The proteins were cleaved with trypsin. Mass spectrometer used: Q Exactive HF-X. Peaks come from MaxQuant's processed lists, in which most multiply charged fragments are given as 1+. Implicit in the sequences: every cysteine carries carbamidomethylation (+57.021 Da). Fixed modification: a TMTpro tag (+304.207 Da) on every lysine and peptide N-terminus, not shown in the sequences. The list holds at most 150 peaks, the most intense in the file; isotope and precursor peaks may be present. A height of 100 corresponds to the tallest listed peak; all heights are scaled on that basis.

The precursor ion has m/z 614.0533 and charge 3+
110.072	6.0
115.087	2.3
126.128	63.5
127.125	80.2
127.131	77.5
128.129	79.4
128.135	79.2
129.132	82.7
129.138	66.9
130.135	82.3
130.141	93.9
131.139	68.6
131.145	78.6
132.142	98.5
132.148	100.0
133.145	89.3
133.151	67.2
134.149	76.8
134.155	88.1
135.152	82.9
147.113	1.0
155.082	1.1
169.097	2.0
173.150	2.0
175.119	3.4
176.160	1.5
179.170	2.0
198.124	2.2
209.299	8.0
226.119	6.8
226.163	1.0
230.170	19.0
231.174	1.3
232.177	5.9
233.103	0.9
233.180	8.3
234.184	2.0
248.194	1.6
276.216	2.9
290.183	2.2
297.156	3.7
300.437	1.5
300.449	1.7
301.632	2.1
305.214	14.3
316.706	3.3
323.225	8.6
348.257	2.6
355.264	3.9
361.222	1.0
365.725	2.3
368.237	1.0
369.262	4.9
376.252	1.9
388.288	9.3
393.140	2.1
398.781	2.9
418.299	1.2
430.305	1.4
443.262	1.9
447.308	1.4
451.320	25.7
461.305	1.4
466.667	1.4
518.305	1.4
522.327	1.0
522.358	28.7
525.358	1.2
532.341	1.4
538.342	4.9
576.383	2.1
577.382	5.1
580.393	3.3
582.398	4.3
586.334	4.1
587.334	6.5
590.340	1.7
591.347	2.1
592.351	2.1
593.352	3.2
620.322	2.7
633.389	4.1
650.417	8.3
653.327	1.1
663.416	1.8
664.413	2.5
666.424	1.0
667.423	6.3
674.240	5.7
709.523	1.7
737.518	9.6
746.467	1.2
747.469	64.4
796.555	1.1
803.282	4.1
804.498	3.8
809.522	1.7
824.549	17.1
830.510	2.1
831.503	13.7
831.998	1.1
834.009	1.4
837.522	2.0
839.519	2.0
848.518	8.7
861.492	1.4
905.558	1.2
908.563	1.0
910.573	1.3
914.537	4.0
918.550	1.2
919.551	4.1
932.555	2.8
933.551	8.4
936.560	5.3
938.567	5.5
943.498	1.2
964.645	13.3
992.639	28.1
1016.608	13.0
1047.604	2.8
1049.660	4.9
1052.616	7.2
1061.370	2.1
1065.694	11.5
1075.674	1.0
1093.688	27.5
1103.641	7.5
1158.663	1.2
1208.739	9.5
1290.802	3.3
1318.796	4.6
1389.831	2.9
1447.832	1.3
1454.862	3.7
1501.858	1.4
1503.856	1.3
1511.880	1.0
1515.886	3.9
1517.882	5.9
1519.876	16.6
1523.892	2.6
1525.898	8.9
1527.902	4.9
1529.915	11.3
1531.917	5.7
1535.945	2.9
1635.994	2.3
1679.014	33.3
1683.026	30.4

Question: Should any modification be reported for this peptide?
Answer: The answer is no.

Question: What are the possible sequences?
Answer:
1. KSPATPQAK - very strong

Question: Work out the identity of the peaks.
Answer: 126.13 tag reporter, 127.13 tag reporter, 127.13 tag reporter, 128.13 tag reporter, 128.14 tag reporter, 129.13 tag reporter, 129.14 tag reporter, 130.14 tag reporter, 130.14 tag reporter, 131.14 tag reporter, 131.15 tag reporter, 132.14 tag reporter, 132.15 tag reporter, 133.15 tag reporter, 133.15 tag reporter, 134.15 tag reporter, 134.16 tag reporter, 135.15 tag reporter, 169.10 internal PA, 198.12 internal PQ-CO, 226.12 internal PQ, 226.16 y1²⁺, 297.16 internal PQA, 305.21 intact tag, 365.73 y4-NH3²⁺, 369.26 b1²⁺, 451.32 y1, 461.31 b3²⁺, 522.36 y2, 538.34 b5-H2O²⁺, 633.39 y3-NH3, 650.42 y3, 709.52 a1, 737.52 b1, 747.47 y4, 796.56 a2, 824.55 b2, 830.51 y5-H2O, 848.52 y5, 919.55 y6, 964.65 a4, 992.64 b4, 1016.61 y7, 1065.69 a5, 1075.67 b5-H2O, 1093.69 b5, 1103.64 y8, 1290.80 a7, 1318.80 b7, 1389.83 b8